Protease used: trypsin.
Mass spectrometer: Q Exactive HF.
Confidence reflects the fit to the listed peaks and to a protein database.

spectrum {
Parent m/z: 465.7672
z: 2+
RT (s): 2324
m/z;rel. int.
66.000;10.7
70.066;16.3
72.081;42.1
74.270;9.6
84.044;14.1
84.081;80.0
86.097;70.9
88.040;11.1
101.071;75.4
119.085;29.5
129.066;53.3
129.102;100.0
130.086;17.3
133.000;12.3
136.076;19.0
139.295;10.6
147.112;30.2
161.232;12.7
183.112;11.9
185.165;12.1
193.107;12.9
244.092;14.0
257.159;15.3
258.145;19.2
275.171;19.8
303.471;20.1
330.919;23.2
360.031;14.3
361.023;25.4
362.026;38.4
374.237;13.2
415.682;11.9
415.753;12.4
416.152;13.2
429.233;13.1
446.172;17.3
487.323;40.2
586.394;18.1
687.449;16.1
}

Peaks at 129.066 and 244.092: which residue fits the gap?
Delta = 115.026; match: aspartate (D) (residue mass 115.027).

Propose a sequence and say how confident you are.
GADTVLVQK
Confidence: 99%
Not ruled out: none found

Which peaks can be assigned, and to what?
129.10 y1-H2O, 84.08 imm. K-NH3, 101.07 a2, 86.10 imm. L/I, 129.07 b2, 72.08 imm. V, 487.32 y4, 147.11 y1, 275.17 y2, 258.15 y2-NH3, 586.39 y5, 130.09 y1-NH3, 687.45 y6, 257.16 y2-H2O, 84.04 imm. Q-NH3, 244.09 b3, 374.24 y3, 429.23 int DTVL, 88.04 imm. D

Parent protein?
Cyclic-di-AMP phosphodiesterase (BATR1942_18350, A0ABM5M329), residues 522 to 530.

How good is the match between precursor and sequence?
The expected m/z is 465.7664, making the error +1.8 ppm.